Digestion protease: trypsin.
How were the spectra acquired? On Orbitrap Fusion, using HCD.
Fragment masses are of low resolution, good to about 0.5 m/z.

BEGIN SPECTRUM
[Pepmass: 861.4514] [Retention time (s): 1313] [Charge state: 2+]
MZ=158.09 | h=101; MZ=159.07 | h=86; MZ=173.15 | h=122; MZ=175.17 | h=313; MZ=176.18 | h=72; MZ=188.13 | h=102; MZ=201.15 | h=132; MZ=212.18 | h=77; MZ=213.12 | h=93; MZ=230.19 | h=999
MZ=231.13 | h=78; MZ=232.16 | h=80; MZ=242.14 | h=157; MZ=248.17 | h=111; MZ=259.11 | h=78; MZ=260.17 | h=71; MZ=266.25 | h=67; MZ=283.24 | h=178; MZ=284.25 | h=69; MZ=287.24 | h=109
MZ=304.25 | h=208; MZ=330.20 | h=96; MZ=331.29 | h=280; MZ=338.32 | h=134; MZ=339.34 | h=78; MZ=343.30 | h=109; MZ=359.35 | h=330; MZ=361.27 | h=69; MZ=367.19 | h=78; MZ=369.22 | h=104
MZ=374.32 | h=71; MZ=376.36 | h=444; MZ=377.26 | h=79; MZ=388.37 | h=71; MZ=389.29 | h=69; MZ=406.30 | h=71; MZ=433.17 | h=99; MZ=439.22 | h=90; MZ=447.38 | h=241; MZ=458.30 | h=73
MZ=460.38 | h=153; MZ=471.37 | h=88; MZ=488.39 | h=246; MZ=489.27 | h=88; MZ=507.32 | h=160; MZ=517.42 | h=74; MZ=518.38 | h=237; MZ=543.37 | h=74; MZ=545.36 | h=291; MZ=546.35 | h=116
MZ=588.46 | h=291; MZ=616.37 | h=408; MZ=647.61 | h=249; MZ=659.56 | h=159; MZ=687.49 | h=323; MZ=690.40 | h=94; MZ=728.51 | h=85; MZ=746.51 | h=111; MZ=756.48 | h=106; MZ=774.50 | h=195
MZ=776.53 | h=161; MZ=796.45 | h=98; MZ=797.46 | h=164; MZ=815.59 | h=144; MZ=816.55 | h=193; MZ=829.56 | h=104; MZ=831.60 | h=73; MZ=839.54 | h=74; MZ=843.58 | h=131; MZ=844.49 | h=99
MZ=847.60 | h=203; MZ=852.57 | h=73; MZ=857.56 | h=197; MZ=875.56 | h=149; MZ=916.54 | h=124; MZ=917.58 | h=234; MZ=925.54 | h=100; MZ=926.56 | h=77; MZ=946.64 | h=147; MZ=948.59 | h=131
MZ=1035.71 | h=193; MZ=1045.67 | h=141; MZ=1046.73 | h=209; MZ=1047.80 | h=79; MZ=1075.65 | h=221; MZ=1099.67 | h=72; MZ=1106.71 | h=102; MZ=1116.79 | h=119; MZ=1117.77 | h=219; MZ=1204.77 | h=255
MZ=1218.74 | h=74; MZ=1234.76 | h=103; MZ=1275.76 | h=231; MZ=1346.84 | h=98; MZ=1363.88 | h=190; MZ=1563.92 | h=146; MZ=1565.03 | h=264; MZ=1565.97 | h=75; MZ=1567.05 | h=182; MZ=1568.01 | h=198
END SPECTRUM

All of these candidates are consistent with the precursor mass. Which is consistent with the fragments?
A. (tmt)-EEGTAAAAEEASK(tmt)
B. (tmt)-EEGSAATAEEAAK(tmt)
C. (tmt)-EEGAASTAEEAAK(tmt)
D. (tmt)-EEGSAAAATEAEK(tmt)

Selected: C, (tmt)-EEGAASTAEEAAK(tmt). Looking at matched b and y ions, we get 7 for A, 19 for B, 23 for C and 11 for D.

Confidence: firm, 99%
Fragment matches: {"a1": 331.29, "b1": 359.35, "y1": 376.36, "y1 iso1": 377.26, "y2": 447.38, "a2": 460.38, "b2": 488.39, "b2 iso1": 489.27, "a3": 517.42, "y3 or y8^2": 518.38, "b3": 545.36, "b3 iso1": 546.35, "a4": 588.46, "b4": 616.37, "y4": 647.61, "a5": 659.56, "b5": 687.49, "a6": 746.51, "b6-H2O": 756.48, "b6": 774.50, "y5": 776.53, "y6-H2O": 829.56, "y6": 847.60, "parent-H2O^2": 852.57, "b7-H2O": 857.56, "b7": 875.56, "b8": 946.64, "y7": 948.59, "y8": 1035.71, "b9": 1075.65, "y9": 1106.71, "b10": 1204.77, "y11": 1234.76, "b11": 1275.76, "b12": 1346.84, "y12": 1363.88}